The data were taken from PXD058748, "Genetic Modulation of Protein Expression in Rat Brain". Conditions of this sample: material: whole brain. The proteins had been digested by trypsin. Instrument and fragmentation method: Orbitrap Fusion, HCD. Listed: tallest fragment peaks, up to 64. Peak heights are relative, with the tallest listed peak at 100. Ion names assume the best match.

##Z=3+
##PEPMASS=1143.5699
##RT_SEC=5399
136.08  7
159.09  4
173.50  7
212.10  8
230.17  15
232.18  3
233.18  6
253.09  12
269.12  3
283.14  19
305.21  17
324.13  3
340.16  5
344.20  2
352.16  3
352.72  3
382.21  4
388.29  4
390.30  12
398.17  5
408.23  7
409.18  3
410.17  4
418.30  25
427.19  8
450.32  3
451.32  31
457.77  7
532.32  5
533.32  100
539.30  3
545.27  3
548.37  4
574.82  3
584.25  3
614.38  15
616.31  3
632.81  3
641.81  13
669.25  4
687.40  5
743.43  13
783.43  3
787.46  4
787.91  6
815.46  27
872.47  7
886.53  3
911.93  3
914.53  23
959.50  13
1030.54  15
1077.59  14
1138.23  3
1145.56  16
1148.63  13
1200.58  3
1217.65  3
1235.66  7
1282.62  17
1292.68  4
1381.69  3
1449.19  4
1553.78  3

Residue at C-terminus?
Lysine, symbol K.

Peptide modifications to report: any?
Yes. Modification list: a TMTpro tag on the N-terminus and a TMTpro tag on K26.

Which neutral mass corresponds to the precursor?
(m/z − 1.00728) × 3 = 3427.688 Da.

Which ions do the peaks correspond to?
136.08 → imm(Y)
159.09 → imm(W)
212.10 → int PN
253.09 → int HD
269.12 → int GPN
283.14 → int PGQ
305.21 → intact tag
324.13 → int HDA
340.16 → int GPNA
352.16 → int VHD
382.21 → int PGQV
390.30 → a_1
398.17 → int DPGQ
418.30 → b_1
451.32 → y_1
533.32 → b_2
545.27 → int PGQVY
584.25 → int PNAWD
614.38 → y_2
616.31 → int PGQVYA
632.81 → y_8-18^2
641.81 → y_8^2
687.40 → b_4
743.43 → y_3
787.46 → a_5
815.46 → b_5
872.47 → y_4
886.53 → a_6
914.53 → b_6
959.50 → y_5
1030.54 → y_6
1077.59 → b_7
1145.56 → y_7
1148.63 → b_8
1217.65 → b_9-18
1235.66 → b_9
1282.62 → y_8
1292.68 → b_10
1381.69 → y_9
1553.78 → y_11

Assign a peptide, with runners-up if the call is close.
#1 (tmtpro)-LDPGQVYASGPNAWDTAVHDASEEYK(tmtpro) 99%

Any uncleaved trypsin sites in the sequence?
Missed cleavages: none.

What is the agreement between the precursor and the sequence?
A theoretical m/z of 1143.5679 puts the error at +1.8 ppm.